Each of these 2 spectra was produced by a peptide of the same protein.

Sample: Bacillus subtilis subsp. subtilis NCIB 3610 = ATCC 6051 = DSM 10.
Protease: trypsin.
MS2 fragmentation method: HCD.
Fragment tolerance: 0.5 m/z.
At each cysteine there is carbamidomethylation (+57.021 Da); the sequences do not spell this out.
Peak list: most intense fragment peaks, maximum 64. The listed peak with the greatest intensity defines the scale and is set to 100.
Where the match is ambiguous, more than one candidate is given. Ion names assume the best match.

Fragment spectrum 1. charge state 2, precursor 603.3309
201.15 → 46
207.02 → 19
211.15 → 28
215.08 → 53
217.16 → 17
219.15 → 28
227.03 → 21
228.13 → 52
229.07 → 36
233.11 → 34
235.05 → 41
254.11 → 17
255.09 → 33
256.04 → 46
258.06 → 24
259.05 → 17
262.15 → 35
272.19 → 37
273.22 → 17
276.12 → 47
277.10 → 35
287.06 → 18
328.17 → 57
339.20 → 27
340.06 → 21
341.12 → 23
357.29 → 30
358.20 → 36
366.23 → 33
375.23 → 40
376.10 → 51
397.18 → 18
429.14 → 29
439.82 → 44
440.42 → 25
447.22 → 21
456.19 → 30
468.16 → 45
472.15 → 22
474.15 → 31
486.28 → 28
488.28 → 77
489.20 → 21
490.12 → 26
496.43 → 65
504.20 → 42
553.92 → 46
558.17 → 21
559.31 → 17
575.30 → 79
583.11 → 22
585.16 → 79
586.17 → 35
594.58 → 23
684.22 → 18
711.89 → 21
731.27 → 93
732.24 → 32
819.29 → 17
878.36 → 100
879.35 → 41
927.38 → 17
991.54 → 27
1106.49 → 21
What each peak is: 375.23 (y(3)), 488.28 (y(4)), 731.27 (y(6)), 366.23 (y(6)++), 878.36 (y(7)), 439.82 (y(7)++), 991.54 (y(8)), 496.43 (y(8)++), 1106.49 (y(9)), 553.92 (y(9)++), 215.08 (b(2)), 328.17 (b(3)), 287.06 (y(2)-NH3), 447.22 (a(4)), 357.29 (y(6)-H2O++ or y(3)-H2O), 594.58 (p-H2O++), 489.20 (y(4) isotope), 732.24 (y(6) isotope), 879.35 (y(7) isotope)
Best match: VDIFKDIAER
Assignment confidence: very high

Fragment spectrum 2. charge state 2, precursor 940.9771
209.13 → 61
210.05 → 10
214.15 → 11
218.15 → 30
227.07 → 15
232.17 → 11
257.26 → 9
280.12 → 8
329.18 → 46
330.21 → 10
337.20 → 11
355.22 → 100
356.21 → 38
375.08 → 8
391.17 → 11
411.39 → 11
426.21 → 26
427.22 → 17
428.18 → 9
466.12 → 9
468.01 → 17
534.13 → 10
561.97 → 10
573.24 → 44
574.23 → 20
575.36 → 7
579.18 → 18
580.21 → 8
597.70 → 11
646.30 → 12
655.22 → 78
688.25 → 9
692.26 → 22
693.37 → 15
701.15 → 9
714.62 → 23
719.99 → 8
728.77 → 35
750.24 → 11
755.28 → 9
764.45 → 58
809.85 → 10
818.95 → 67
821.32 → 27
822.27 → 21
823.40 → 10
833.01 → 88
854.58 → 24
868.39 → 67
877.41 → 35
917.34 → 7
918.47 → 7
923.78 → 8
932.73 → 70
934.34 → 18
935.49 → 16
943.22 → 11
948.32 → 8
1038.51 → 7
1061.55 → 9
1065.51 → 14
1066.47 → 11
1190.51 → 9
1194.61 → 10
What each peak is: 218.15 (y(2)), 355.22 (y(3)), 426.21 (y(4)), 573.24 (y(5)), 688.25 (y(6)), 214.15 (b(2)), 329.18 (b(3)), 466.12 (b(4)), 579.18 (b(5)), 692.26 (b(6)), 821.32 (b(7)), 934.34 (b(8)), 1065.51 (b(9)), 337.20 (y(3)-H2O), 917.34 (b(8)-NH3), 932.73 (p-NH3++), 574.23 (y(5) isotope), 580.21 (b(5) isotope), 1066.47 (b(9) isotope)
Best match: GRDHLLELMQDFAHAK
Assignment confidence: very high

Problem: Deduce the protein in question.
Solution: Stage IV sporulation protein A (spoIVA, P35149).

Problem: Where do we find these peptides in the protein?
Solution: VDIFKDIAER (4-13), GRDHLLELMQDFAHAK (332-347).

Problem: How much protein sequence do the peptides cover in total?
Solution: 5%, that is 26 of 492 residues.